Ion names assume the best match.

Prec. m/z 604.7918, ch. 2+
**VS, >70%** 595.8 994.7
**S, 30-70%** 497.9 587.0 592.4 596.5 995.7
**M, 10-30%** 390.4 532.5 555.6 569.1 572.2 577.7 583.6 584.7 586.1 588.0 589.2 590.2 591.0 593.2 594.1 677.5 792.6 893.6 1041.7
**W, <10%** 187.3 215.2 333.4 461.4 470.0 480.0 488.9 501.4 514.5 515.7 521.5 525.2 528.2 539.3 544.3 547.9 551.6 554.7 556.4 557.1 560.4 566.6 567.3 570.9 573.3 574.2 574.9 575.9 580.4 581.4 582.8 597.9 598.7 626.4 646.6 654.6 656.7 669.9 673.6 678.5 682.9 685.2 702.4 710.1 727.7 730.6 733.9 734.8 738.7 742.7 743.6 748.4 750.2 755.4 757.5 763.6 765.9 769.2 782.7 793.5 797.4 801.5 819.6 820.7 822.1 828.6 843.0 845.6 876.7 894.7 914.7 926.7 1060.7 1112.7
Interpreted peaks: 333.4 is y3, 390.4 is y4, 461.4 is y5, 677.5 is y7, 792.6 is y8, 893.6 is y9, 994.7 is y10, 497.9 is y10²⁺, 215.2 is b2, 532.5 is b5, 748.4 is b7, 819.6 is b8, 514.5 is b5-H2O, 801.5 is b8-H2O, 187.3 is a2, 595.8 is prec-H2O²⁺, 678.5 is y7 isotope, 793.5 is y8 isotope, 820.7 is b8 isotope, 894.7 is y9 isotope, 995.7 is y10 isotope
Match: TITTDSEAGGTR (confidence 99%)
Modifications: none
Calculated monoisotopic mass: 1207.5681 Da
Precursor error: +0.8 ppm
Intensity explained: 36%
Backbone bonds with an ion: 7 of 11
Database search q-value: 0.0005
Order taken from the database: T1-I2, S6-E7, G10-R12

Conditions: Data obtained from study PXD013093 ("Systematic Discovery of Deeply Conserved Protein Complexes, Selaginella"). The analysed material came from Selaginella moellendorffii. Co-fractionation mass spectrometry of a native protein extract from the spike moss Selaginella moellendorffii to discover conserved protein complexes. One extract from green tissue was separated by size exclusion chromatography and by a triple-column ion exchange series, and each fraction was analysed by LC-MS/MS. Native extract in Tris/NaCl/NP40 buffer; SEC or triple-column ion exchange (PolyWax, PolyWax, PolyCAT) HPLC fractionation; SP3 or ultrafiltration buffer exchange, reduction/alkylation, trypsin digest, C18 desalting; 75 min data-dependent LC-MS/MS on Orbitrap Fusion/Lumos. Sample conditions: run type: fraction series; material: green tissue; extract: native protein extract, size exclusion chromatography; fraction: SEC fraction 23. Enzyme: trypsin. Source instrument: Orbitrap Fusion Lumos. MS2 resolution: low (0.5 m/z tolerance).